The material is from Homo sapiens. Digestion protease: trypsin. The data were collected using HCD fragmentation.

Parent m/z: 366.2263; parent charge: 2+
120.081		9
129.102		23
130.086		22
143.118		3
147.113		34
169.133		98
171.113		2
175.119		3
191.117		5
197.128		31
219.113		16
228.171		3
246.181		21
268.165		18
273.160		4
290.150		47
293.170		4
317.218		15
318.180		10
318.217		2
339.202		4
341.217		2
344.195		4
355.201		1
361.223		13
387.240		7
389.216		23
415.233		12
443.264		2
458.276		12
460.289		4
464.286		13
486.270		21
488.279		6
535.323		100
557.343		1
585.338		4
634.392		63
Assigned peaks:
  120.081 Imm-F
  129.102 y1-H2O
  130.086 y1-NH3
  143.118 int(VA-CO)
  147.113 y1
  169.133 a2
  171.113 int(VA)
  191.117 int(AF-CO)
  197.128 b2
  219.113 int(AF)
  228.171 y2-H2O
  246.181 y2
  268.165 b3
  290.150 int(AFA)
  317.218 y3
  318.180 int(VAF)
  387.240 a4
  389.216 int(VAFA)
  415.233 b4
  458.276 a5
  464.286 y4
  486.270 b5
  535.323 y5
  557.343 a6
  585.338 b6
  634.392 y6
Putative peptide: PVAFAVK, 0.99
PTMs: none | Mass error: +0.4 ppm | Matched intensity: 93% | Taxon: Homo sapiens | Observed mass: 730.438 Da | Order taken from the database: none